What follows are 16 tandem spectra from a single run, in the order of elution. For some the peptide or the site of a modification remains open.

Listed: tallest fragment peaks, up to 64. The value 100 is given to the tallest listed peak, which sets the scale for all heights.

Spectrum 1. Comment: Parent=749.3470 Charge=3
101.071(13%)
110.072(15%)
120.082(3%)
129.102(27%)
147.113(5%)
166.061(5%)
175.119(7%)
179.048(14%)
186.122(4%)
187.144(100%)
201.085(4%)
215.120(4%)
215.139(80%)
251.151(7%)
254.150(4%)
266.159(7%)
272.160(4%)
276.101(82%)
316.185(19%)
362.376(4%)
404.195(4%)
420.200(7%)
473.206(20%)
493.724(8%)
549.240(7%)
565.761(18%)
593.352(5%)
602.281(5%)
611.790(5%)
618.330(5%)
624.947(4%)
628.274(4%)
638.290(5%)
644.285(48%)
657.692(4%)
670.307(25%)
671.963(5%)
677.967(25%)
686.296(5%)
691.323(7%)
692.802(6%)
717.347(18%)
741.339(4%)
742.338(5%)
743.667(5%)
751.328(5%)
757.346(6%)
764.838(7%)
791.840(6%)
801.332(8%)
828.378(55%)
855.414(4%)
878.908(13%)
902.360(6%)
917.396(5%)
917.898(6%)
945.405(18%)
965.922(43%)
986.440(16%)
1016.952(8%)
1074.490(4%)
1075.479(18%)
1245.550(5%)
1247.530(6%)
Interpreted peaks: 187.144 [a2], 276.101 [y2], 215.139 [b2], 644.285 [y17+++], 965.922 [y17++], 670.307 [PFC(+57.02)HK internal], 677.967 [y18+++], 473.206 [y7++], 316.185 [b3], 565.761 [y9++], 945.405 [y7], 110.072 [H immonium], 179.048 [y1], 266.159 [HK internal], 549.240 [PGGHAE internal], 420.200 [PGGHA internal], 691.323 [b14-NH3++], 791.840 [y13++], 917.898 [y16++ isotope], 743.667 [prec-NH3+++], 1245.550 [y10], 917.396 [y16++], 186.122 [GK internal], 404.195 [y3], 201.085 [AE internal], 120.082 [F immonium]
Interpretation: TLTPGGHAEHDGKPFC(+57.02)HKPC(+57.02), 99%
Calculated mass: 2245.0157 Da
Error: +1.5 ppm
From protein: Cysteine-rich protein 2 (CRIP2, P52943)
Residues: 38-57

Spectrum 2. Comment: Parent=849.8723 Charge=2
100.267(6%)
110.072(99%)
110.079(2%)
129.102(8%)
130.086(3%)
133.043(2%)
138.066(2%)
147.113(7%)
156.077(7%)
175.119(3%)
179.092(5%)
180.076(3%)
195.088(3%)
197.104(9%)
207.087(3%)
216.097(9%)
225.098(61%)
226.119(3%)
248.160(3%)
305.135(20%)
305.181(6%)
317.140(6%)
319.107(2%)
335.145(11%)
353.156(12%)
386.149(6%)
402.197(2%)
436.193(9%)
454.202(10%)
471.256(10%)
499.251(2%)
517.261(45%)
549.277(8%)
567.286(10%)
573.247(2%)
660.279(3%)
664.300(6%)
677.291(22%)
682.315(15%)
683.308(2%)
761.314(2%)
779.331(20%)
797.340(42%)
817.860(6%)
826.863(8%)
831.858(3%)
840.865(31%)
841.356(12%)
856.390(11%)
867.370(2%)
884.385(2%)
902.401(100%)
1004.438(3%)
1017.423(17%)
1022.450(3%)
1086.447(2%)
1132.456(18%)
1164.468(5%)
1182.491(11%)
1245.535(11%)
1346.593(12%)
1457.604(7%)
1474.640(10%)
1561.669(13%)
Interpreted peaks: 902.401 [y8], 110.072 [H immonium], 225.098 [b2], 517.261 [y5], 797.340 [b7], 840.865 [prec-H2O++], 677.291 [y6], 779.331 [b7-H2O], 1132.456 [y10], 1017.423 [y9], 682.315 [b6], 1561.669 [y14], 1346.593 [y12], 841.356 [prec-NH3++], 353.156 [b3], 1245.535 [y11], 1182.491 [b10], 335.145 [b3-H2O], 454.202 [b4], 1474.640 [y13], 567.286 [b5], 436.193 [b4-H2O], 197.104 [a2], 216.097 [SQ internal], 549.277 [b5-H2O], 129.102 [y1-H2O], 1457.604 [y13-NH3], 147.113 [y1], 386.149 [PQC(+57.02) internal], 664.300 [b6-H2O], 305.181 [y3], 1164.468 [b10-H2O], 1022.450 [b9], 130.086 [y1-NH3], 207.087 [b2-H2O], 1004.438 [b9-H2O], 248.160 [y2], 226.119 [PQ internal], 402.197 [y4-H2O], 133.043 [C(cam) immonium], 884.385 [y8-H2O], 499.251 [y5-H2O]
Interpretation: HSQTIDDPQC(+57.02)PS(+27.99)GTK, 90%
Calculated mass: 1697.7315 Da
Error: -0.9 ppm
From protein: Collagen alpha-1(IV) chain (COL4A1, P02462)
Residues: 1451-1465

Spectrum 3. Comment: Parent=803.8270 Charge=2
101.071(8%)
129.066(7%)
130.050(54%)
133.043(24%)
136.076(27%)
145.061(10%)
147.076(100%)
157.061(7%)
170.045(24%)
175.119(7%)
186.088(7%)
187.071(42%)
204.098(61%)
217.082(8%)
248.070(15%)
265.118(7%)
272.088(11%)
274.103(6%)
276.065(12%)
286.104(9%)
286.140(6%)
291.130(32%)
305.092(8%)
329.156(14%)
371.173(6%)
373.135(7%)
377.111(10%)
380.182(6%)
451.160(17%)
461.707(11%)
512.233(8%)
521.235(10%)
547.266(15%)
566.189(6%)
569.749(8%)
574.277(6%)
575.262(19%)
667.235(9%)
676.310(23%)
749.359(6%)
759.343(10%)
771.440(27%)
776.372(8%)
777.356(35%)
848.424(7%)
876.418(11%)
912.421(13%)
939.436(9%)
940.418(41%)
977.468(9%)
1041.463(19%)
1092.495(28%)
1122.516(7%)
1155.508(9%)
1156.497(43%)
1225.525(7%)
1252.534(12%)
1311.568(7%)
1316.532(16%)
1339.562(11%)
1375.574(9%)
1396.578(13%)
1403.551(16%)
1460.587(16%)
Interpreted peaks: 147.076 [y1], 204.098 [y2], 130.050 [y1-NH3], 1156.497 [b10], 187.071 [y2-NH3], 940.418 [b8], 777.356 [b7], 291.130 [y3], 1092.495 [b10-CH4SO], 136.076 [Y immonium], 133.043 [C(cam) immonium], 676.310 [b6], 1041.463 [b9], 575.262 [b5], 451.160 [y4], 1403.551 [b12], 1460.587 [b13], 1316.532 [b11], 248.070 [C(+57.02)S internal], 547.266 [a5], 329.156 [b3], 1396.578 [b13-CH4SO], 912.421 [a8], 276.065 [DC(+57.02) internal], 1252.534 [b11-CH4SO], 876.418 [b8-CH4SO], 461.707 [b8-H2O++], 1339.562 [b12-CH4SO], 145.061 [SG internal], 759.343 [b7-H2O], 521.235 [b9++], 377.111 [TDC(+57.02) internal], 667.235 [y6], 977.468 [b9-CH4SO], 512.233 [b9-H2O++], 305.092 [C(+57.02)SG internal], 101.071 [Q immonium], 569.749 [b10-H2O++], 217.082 [TD internal], 129.066 [y1-H2O], 265.118 [TY internal], 186.088 [y2-H2O], 380.182 [b7-H2O++], 749.359 [a7], 566.189 [y5], 274.103 [y3-NH3]
Interpretation: RGN(+0.98)M(+15.99)VTTYTDC(+57.02)SGQ, 98%
Calculated mass: 1605.6399 Da
Error: -0.3 ppm
From protein: DnaJ homolog subfamily B member 9 (DNAJB9, Q9UBS3)
Residues: 210-223

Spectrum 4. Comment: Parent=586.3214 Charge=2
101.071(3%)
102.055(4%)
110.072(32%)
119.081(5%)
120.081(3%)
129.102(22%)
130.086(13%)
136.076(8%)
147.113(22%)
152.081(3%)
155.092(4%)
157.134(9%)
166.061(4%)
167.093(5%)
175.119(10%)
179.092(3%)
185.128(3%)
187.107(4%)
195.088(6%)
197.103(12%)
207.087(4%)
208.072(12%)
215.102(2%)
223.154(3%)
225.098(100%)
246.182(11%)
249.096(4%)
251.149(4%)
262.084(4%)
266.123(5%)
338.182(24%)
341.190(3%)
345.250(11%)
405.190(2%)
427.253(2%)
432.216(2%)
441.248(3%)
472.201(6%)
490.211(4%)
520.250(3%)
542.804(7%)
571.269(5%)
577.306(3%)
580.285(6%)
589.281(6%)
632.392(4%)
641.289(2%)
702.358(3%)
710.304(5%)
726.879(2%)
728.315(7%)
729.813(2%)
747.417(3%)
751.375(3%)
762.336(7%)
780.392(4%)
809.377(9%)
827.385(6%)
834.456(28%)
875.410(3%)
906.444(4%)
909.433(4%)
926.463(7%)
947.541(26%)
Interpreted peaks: 225.098 [b2], 110.072 [H immonium], 834.456 [y8], 947.541 [y9], 338.182 [b3], 147.113 [y1], 129.102 [y1-H2O], 130.086 [y1-NH3], 197.103 [a2], 246.182 [y2], 345.250 [y3], 809.377 [b8-H2O], 542.804 [y10++], 926.463 [b9], 728.315 [b7], 827.385 [b8], 710.304 [b7-H2O], 632.392 [y6], 207.087 [b2-H2O], 187.107 [SV internal], 251.149 [HI internal], 747.417 [y7], 223.154 [HI-CO internal], 641.289 [b6], 405.190 [b8-H2O++]
Interpretation: SHISDTSVVVK, 99%
Calculated mass: 1170.6245 Da
Error: +3.2 ppm

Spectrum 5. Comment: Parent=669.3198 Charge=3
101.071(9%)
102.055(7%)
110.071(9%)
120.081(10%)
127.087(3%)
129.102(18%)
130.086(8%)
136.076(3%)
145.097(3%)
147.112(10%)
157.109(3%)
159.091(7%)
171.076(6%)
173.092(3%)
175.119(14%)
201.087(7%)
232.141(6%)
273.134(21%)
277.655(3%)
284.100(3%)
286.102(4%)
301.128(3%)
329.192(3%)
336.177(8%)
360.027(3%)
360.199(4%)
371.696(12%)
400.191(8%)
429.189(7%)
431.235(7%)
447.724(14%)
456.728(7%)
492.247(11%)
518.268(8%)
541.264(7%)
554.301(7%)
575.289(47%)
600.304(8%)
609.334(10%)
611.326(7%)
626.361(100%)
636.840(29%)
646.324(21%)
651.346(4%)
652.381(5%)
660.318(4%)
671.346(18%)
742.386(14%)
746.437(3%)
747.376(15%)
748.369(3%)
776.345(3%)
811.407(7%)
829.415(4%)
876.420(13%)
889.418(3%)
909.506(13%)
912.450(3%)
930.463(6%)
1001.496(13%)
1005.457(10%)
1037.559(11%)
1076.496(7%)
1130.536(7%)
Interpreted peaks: 575.289 [y6], 646.324 [y7], 671.346 [b7], 747.376 [y8], 175.119 [y1], 742.386 [b8], 1001.496 [b11], 876.420 [y9], 371.696 [b8++], 492.247 [b11-H2O++], 1005.457 [y10], 101.071 [Q immonium], 400.191 [b4], 518.268 [y5], 336.177 [b7++], 600.304 [b6], 456.728 [b10-H2O++], 1130.536 [b12], 431.235 [y4], 201.087 [AE internal], 102.055 [E immonium], 811.407 [b9-H2O], 1076.496 [y11], 930.463 [b10], 232.141 [y2], 360.199 [y3], 829.415 [b9], 173.092 [TA internal], 157.109 [y1-H2O], 145.097 [TA-CO internal], 912.450 [b10-H2O]
Interpretation: RAGN(+0.98)SLAASTAEETAGSAQGR, 90%
Calculated mass: 2004.9461 Da
Error: -4.2 ppm
From protein: Laminin subunit beta-2 (LAMB2, P55268)
Residues: 1674-1694

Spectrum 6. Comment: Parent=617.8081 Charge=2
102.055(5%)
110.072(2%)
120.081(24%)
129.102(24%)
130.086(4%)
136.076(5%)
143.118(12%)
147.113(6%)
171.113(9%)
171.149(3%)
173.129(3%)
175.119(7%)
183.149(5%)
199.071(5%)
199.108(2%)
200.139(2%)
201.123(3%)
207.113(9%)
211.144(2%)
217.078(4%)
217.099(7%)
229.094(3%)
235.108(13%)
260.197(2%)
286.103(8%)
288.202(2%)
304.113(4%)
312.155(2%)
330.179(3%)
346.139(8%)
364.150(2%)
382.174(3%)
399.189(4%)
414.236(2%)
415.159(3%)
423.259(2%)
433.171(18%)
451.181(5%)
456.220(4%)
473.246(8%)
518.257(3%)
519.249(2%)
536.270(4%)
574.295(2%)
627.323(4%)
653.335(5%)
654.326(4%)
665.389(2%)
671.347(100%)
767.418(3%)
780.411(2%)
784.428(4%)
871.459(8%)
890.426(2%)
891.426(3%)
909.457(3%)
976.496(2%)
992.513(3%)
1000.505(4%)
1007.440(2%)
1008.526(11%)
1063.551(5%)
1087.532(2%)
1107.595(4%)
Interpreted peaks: 671.347 [y6], 120.081 [F immonium], 433.171 [b4-H2O], 235.108 [b2], 171.113 [PT-CO internal], 207.113 [a2], 473.246 [y4], 871.459 [y8], 346.139 [b3-H2O], 286.103 [SES-H2O internal], 175.119 [y1], 217.099 [b2-H2O], 653.335 [y6-H2O], 451.181 [b4], 183.149 [IP-CO internal], 102.055 [E immonium], 304.113 [SES internal], 456.220 [y4-NH3], 1000.505 [y9], 654.326 [y6-NH3], 784.428 [y7], 173.129 [SI-CO internal], 201.123 [SI internal], 574.295 [y5], 1087.532 [y10], 211.144 [IP internal], 199.108 [PT internal], 364.150 [b3]
Interpretation: FSESIPTPSNR, 99%
Calculated mass: 1233.5990 Da
Error: +2.2 ppm

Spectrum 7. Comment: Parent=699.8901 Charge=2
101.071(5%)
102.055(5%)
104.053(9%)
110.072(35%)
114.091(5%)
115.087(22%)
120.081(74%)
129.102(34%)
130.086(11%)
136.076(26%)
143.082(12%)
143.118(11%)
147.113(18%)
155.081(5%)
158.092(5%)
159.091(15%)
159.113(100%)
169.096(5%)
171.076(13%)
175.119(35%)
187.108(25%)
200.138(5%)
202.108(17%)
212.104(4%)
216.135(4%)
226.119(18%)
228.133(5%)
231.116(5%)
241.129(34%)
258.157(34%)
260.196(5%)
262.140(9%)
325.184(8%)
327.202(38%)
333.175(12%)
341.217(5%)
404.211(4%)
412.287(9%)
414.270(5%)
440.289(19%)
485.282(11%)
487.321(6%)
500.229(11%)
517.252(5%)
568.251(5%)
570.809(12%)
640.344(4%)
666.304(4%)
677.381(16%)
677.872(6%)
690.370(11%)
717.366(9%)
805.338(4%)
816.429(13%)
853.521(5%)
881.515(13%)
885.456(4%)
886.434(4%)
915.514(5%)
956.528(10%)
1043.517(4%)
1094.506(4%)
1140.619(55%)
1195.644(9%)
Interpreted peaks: 1140.619 [y10], 327.202 [QVV internal], 175.119 [y1], 241.129 [b2-NH3], 258.157 [b2], 816.429 [y7], 881.515 [b8], 570.809 [y10++], 500.229 [y4-NH3], 690.370 [prec-H2O++], 104.053 [M immonium], 717.366 [y6], 325.184 [PQV internal], 517.252 [y4], 915.514 [y8], 853.521 [a8], 158.092 [y1-NH3], 101.071 [Q immonium], 640.344 [y11-NH3++]
Interpretation: TRPQVVSLPNMR with an M+1 precursor, 99%
Calculated mass: 1396.7609 Da

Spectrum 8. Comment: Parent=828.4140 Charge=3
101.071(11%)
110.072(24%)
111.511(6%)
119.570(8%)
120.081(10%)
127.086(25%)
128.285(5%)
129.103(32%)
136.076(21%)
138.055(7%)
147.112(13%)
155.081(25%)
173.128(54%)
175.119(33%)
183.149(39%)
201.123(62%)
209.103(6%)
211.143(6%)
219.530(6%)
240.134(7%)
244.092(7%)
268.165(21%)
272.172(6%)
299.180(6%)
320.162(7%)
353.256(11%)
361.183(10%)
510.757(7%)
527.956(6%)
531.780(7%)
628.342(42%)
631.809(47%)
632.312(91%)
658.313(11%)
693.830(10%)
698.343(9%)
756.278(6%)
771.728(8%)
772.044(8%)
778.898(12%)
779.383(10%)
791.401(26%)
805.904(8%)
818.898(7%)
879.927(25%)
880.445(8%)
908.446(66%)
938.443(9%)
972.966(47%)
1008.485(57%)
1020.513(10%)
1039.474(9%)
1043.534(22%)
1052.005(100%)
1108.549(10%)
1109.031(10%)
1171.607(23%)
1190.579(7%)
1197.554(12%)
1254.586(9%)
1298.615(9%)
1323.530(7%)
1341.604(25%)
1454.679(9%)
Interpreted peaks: 1052.005 [y21++], 908.446 [y18++], 1008.485 [y20++], 972.966 [y19++], 175.119 [y1], 879.927 [y17++], 268.165 [b3], 778.898 [y15++], 658.313 [y12++], 693.830 [y13++], 1108.549 [y22++], 1298.615 [y12-NH3], 240.134 [APA internal], 272.172 [y2]
Interpretation: LGPLSAEGTTGLAPAGQ(+0.98)TSEESRPR, 75%

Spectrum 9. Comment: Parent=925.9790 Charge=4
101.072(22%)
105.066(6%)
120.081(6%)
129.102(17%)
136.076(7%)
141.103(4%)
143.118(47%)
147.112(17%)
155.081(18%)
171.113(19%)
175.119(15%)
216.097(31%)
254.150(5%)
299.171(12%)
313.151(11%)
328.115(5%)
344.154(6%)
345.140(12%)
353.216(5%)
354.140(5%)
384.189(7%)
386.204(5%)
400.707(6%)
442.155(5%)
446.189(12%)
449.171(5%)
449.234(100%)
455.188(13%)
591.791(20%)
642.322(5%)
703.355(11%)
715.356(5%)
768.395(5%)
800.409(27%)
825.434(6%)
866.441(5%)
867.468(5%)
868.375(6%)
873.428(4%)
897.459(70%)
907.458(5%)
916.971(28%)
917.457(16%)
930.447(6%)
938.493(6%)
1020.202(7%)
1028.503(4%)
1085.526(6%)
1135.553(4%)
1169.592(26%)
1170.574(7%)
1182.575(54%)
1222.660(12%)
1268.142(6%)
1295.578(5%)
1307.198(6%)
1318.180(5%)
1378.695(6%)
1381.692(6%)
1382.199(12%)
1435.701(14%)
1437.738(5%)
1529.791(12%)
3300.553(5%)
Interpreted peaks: 449.234 [y8++], 897.459 [y8], 1182.575 [y11], 143.118 [AV-CO internal], 216.097 [b2], 800.409 [y7], 101.072 [Q immonium], 591.791 [y11++], 171.113 [AV internal], 155.081 [GP internal], 175.119 [y1], 299.171 [AVQ internal], 345.140 [b3], 446.189 [b4], 703.355 [y6], 400.707 [y7++], 1307.198 [b28++], 1085.526 [y10], 1378.695 [y13], 254.150 [GPV internal], 328.115 [b3-NH3], 353.216 [PVVG internal], 1028.503 [y9]
Interpretation: SQETPATKKAVQGGGATPVVGAVQGPVPGMPPMTQAPR with an M+3 precursor, 45%; else SQETPATKKAVQ(+0.98)GGGATPVVGAVQGPVPGMPPMTQAPR with an M+2 precursor, 30%; else SQETPATKKAVQGGGATPVVGAVQ(+0.98)GPVPGMPPMTQAPR with an M+2 precursor, 20%
Either deamidation, or the instrument picked a heavier isotope.
From protein: U1 small nuclear ribonucleoprotein A (SNRPA, P09012)
Residues: 115-152

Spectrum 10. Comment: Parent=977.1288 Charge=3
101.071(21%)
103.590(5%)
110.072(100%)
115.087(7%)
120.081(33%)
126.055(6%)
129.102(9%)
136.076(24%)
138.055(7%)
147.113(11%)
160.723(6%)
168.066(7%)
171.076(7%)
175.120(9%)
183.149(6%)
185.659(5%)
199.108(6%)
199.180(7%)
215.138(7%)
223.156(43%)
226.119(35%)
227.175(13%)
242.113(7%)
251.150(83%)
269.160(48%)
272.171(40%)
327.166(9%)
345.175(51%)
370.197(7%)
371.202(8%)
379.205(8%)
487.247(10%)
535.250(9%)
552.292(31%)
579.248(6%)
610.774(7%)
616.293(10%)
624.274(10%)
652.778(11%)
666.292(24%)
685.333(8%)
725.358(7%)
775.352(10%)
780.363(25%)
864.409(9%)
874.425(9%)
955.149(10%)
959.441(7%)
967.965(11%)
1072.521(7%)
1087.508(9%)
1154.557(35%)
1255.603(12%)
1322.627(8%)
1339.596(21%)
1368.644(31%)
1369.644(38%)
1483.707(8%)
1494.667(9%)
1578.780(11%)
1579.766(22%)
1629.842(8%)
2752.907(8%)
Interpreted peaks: 110.072 [H immonium], 251.150 [b2], 269.160 [y2], 223.156 [a2], 1369.644 [y11], 120.081 [F immonium], 552.292 [y4], 666.292 [b11-NH3++], 1579.766 [y13], 101.071 [Q immonium], 624.274 [b10++], 1087.508 [b9], 535.250 [b9-H2O++], 370.197 [b3-H2O], 959.441 [y7], 199.108 [TP internal]
Interpretation: HLHNFEATHC(+57.02)TPLPAQNFQ(+0.98)MPWHL with an M+2 precursor, 45%; else HLHNFEATHC(+57.02)TPLPAQNFQMPWHL with an M+3 precursor, 25%; else HLHNFEATHC(+57.02)TPLPAQN(+0.98)FQMPWHL with an M+2 precursor, 15%
Either deamidation, or the instrument picked a heavier isotope.
From protein: Phosphatidylserine lipase ABHD16A (ABHD16A, O95870)
Residues: 535-558

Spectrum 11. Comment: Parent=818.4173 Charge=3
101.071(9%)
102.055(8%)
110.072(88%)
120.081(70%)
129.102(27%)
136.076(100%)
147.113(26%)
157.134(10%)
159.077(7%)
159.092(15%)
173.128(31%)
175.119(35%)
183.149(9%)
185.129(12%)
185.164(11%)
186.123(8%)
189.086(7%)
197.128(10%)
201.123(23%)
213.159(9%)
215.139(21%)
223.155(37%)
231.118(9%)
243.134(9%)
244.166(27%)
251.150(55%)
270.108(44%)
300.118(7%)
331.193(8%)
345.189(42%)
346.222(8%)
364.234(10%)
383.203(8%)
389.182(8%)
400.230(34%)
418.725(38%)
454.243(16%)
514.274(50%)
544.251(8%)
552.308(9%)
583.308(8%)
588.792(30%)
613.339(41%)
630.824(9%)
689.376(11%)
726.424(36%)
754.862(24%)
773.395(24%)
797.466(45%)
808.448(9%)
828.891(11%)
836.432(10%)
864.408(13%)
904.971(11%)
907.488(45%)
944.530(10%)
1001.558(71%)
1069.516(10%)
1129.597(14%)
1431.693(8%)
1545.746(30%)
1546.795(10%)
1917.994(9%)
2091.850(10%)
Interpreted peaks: 110.072 [H immonium], 1001.558 [y9], 120.081 [F immonium], 251.150 [b2], 514.274 [y4], 797.466 [y7], 907.488 [b8], 270.108 [PGD internal], 345.189 [b6++], 613.339 [y5], 418.725 [b7++], 223.155 [a2], 726.424 [y6], 175.119 [y1], 400.230 [y3], 173.128 [IS-CO internal], 588.792 [b11++], 773.395 [y14++], 754.862 [b14++], 201.123 [IS internal], 454.243 [b8++], 1129.597 [y10], 185.129 [AL internal], 185.164 [LV-CO internal], 689.376 [b6], 836.432 [b7], 364.234 [b3], 157.134 [AL-CO internal], 944.530 [y8], 101.071 [Q immonium], 213.159 [LV internal], 552.308 [b5], 808.448 [a7], 383.203 [y3-NH3], 346.222 [b3-H2O], 1431.693 [y13-NH3], 189.086 [ST internal]
Interpretation: HLISTHFAPGDFQGFALVNPQR with an M+1 precursor, 85%
Calculated mass: 2451.2448 Da
From protein: Basement membrane-specific heparan sulfate proteoglycan core protein (HSPG2, P98160)
Residues: 1342-1363

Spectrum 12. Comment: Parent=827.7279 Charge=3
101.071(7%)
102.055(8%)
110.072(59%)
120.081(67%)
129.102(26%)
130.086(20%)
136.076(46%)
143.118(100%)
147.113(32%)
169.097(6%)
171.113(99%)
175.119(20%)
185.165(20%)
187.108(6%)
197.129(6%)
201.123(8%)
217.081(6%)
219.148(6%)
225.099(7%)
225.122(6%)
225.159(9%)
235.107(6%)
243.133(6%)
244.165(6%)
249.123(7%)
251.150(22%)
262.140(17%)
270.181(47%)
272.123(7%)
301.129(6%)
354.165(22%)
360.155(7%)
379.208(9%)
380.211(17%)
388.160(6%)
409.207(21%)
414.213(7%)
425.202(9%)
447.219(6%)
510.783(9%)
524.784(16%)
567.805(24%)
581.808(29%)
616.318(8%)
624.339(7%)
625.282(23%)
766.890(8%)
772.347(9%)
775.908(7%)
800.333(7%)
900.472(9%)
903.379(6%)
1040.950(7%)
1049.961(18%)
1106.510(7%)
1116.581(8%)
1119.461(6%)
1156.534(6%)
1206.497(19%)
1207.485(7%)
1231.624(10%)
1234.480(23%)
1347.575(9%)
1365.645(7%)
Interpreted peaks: 143.118 [a2], 171.113 [b2], 120.081 [F immonium], 110.072 [H immonium], 270.181 [b3], 136.076 [Y immonium], 147.113 [y1], 129.102 [y1-H2O], 567.805 [b10++], 625.282 [y5], 1234.480 [y10], 251.150 [IH internal], 409.207 [y3], 130.086 [y1-NH3], 1049.961 [y17++], 262.140 [y2], 510.783 [b9++], 1347.575 [y11], 772.347 [y6], 102.055 [E immonium], 201.123 [LS internal], 1116.581 [b10-H2O], 1040.950 [y17-H2O++], 414.213 [HYI internal], 225.099 [SH internal], 1106.510 [y18++], 1119.461 [y9], 217.081 [SE internal], 301.129 [HY internal], 235.107 [FS internal], 388.160 [SHY internal]
Interpretation: AVVLSHYIHNLS(+27.99)SEMFSEFDK, 80%; else AVVLSHYIHNLSS(+27.99)EMFSEFDK, 5%
Same sequence; the site is what is uncertain.
From protein: Prolactin (PRL, P01236)
Residues: 50-70

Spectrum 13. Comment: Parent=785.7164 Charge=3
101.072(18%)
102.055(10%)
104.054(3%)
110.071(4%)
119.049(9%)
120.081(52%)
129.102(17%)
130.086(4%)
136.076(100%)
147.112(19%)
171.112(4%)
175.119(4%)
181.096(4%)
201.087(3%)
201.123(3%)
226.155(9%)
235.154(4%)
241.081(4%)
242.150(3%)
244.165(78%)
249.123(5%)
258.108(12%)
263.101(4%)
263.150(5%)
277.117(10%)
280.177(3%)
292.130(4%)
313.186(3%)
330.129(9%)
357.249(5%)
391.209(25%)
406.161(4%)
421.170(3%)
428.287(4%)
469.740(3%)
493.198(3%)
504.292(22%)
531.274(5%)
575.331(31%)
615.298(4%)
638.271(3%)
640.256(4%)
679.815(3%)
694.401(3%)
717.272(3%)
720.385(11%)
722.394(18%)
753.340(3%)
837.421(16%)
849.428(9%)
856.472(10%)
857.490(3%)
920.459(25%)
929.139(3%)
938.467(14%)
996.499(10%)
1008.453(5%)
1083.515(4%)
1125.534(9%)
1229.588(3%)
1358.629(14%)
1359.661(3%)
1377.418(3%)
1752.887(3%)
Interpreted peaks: 244.165 [y2], 147.112 [y1], 101.072 [Q immonium], 129.102 [b2++], 102.055 [E immonium], 226.155 [y2-H2O], 171.112 [y3++], 615.298 [b11++], 130.086 [y1-NH3], 1229.588 [b11]
Interpretation: KKSQDQWDGVGPLPDC(+57.02)AEPPK with an M+3 precursor, 45%

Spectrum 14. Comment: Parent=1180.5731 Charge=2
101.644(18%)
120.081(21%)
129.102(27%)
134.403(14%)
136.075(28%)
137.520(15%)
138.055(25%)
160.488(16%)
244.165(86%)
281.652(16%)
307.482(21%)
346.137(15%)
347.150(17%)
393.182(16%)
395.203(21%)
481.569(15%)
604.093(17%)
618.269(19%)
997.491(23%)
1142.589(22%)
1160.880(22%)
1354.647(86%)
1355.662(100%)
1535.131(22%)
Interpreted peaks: 1355.662 [y12 isotope], 1354.647 [y12], 136.075 [Y immonium], 997.491 [y8-NH3], 1142.589 [y10], 120.081 [F immonium], 618.269 [b5]
Interpretation: AFFHDSSVIPDGAEISSYLFR with an M+2 precursor, 60%

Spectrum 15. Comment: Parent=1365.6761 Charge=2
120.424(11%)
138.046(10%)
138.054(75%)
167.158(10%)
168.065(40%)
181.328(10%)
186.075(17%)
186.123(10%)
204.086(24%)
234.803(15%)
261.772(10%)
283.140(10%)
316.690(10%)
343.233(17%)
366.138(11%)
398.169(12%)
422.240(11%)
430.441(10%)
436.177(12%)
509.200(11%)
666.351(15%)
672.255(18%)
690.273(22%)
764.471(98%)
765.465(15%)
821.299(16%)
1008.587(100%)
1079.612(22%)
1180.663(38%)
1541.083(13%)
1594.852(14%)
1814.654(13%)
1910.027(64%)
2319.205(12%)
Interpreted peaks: 1008.587 [y10], 764.471 [y8], 1910.027 [y19], 1180.663 [y12], 690.273 [b7], 1079.612 [y11], 672.255 [b7-H2O], 343.233 [y3], 821.299 [b8], 398.169 [b5], 422.240 [PPVGA internal], 283.140 [GGPA internal]
Interpretation: N(+0.98)GGPAYEMPAFTAELTAPFPPVGAPVK, 85%
Calculated mass: 2729.3411 Da
Error: -1.3 ppm
From protein: Collagen alpha-1(VIII) chain (COL8A1, P27658)
Residues: 608-634

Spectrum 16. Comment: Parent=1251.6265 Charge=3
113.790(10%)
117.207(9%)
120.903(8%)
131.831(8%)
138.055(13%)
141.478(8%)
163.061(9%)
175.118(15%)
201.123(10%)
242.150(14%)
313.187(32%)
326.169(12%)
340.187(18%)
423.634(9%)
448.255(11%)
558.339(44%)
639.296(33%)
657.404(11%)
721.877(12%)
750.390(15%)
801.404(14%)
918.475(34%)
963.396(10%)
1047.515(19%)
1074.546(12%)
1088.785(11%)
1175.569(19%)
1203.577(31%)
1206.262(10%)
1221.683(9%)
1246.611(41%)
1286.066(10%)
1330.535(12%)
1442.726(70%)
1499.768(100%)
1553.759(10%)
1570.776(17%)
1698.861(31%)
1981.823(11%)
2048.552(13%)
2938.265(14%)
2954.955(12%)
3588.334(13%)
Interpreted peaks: 1499.768 [y14], 1442.726 [y13], 558.339 [y5], 1246.611 [y11], 918.475 [y8], 639.296 [PSDPLE internal], 313.187 [b3], 1203.577 [b10], 1698.861 [y17], 1175.569 [y10], 1047.515 [y9], 340.187 [PLE internal], 1570.776 [y15], 175.118 [y1], 750.390 [y14++], 242.150 [b2], 801.404 [b7], 721.877 [y13++], 1074.546 [b9], 326.169 [PDI internal], 657.404 [y6], 201.123 [TV internal], 1553.759 [y15-NH3]
Interpretation: LQAYPDIWSEPSDPLELVGAAGPVAQEC(+57.02)TVGNIVR with an M+1 precursor, 90%
Calculated mass: 3750.8563 Da
From protein: Immunoglobulin superfamily member 1 (IGSF1, Q8N6C5)
Residues: 1230-1264

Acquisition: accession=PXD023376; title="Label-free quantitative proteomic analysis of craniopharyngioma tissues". The biological material was derived from Homo sapiens. Sample details: material: tumor tissue; clinical group: adamantinomatous craniopharyngioma. The digesting enzyme was trypsin. Instrument used: Q Exactive Plus. Fragmentation used: HCD.